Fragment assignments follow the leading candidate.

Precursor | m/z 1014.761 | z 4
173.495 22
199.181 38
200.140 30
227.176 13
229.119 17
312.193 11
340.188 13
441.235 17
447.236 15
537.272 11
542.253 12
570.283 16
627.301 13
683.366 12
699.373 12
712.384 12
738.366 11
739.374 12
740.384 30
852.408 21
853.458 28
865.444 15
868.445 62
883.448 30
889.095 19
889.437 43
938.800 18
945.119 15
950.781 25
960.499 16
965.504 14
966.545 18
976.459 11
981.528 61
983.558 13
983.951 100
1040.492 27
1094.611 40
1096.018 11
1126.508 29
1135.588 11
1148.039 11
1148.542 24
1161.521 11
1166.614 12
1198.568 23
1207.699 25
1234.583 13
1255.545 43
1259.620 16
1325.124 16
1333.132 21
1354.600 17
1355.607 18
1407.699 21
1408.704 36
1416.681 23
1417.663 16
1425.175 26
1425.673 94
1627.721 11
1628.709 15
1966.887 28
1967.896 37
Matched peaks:
  447.236 y3 +HYK
  738.366 y5 +YQ
  852.408 y6 +N
  1126.508 y8 +C[Carboxymethyl]L
  1255.545 y9 +E
  1354.600 y10 +V
  1425.673 y11 +A
  1627.721 y13 +SD
  1966.887 y16 +PLE
  983.951 y16(2+)
  1040.492 y17(2+) +L
  1148.039 y19(2+) +SQ
  1198.568 y20(2+) +T
  1333.132 y23(2+) +PTA
  889.095 y23(3+)
  1425.175 y25(2+) +PS
  227.176 b2 +II
  853.458 b8
  966.545 b9 +L
  1094.611 b10 +Q
  1207.699 b11 +L
  1096.018 y18-NH3(2+)
  1416.681 y25-NH3(2+)
  199.181 a2
  229.119 int VE
  312.193 int IPT
  340.188 int PLE
  441.235 int PTLE
  570.283 int PTLEE
  627.301 int PTLEEG
  889.437 y23(3+) isotope
  1148.542 y19(2+) isotope
  1355.607 y10 isotope
  1967.896 y16 isotope
ID: IIPTLEEGLQLPSPTATSQLPLESDAVEC[Carboxymethyl]LNYQHYK (99%)
Chemical formula: C180H283N43O61S
Backbone bonds with an ion: 18 of 35
Source protein: Heterogeneous nuclear ribonucleoprotein K (HNRNPK, A0A8D0RY22)
Residues: 104-139
Species: Sus scrofa
Measured neutral mass: 4055.015 Da
Stretches of unproven order: P3-G8, P12-S13, P14-A16, S18-Q19, P21-E23, S24-D25, C29-L30, Y32-Q33, H34-K36

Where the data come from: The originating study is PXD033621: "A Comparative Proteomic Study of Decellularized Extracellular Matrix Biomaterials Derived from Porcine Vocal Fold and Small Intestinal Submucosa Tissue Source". organism=Sus scrofa. Sample conditions: material: vocal fold; treatment: decellularized. Proteolysis was carried out with trypsin. Spectra from Orbitrap Fusion.